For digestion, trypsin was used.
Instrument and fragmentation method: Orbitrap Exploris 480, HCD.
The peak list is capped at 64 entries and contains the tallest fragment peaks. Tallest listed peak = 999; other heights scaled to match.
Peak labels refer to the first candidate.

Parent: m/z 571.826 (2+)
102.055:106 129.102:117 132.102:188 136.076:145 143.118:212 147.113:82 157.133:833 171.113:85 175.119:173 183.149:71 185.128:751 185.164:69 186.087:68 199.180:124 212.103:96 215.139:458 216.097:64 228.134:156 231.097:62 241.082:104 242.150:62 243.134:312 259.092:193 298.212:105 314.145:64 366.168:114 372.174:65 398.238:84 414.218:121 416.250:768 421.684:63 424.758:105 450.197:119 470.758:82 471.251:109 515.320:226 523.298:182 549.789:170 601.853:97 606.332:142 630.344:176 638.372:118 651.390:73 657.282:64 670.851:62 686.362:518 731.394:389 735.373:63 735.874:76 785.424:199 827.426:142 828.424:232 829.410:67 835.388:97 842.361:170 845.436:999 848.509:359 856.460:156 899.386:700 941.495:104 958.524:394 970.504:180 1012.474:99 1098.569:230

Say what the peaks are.
129.102	y1-18
147.113	y1
157.133	a2
185.128	b2
216.097	int(NT)
228.134	int(IN)
298.212	b3
398.238	y4-18
414.218	y8-18(2+)
416.250	y4
470.758	y9-18(2+)
471.251	y9-17(2+)
515.320	y5
630.344	y6
731.394	y7
827.426	y8-18
845.436	y8
941.495	y9-17
958.524	y9

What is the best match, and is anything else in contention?
ALINTDVPTAK
How sure: 99%
Another precursor seems to contribute: IEEELGANAVYGYKR/3 at m/z 571.29, with y1 175.119, b2 243.134, b3 372.174, y4 523.298, y5 686.362, y8 970.504, y10 1098.569